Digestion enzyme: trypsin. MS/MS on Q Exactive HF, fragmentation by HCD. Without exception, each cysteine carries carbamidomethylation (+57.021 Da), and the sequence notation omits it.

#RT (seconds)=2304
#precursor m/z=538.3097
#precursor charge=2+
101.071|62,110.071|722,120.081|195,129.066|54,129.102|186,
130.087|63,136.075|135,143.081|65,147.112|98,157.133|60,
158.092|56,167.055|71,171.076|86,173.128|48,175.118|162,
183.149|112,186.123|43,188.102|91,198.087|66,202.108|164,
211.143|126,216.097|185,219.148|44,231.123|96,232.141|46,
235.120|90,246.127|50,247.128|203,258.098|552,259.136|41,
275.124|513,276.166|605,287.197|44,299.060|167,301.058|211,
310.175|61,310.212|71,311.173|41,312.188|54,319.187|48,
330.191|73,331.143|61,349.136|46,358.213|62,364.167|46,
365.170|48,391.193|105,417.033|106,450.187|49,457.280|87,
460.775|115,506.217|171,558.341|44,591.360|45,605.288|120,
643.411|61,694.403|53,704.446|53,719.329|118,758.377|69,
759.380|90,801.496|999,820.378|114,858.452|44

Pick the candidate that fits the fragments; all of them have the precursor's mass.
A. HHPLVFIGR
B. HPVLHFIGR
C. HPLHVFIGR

Pick A, HHPLVFIGR. Matched b and y fragment ions: 6 for A, 3 for B and 4 for C.

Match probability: 0.98
Ion assignments: 110.071 = immonium H; 120.081 = immonium F; 158.092 = y1-NH3; 175.118 = y1; 232.141 = y2; 247.128 = a2; 275.124 = b2; 310.212 = int. PLV; 457.280 = int. PLVF; 591.360 = y5; 704.446 = y6; 801.496 = y7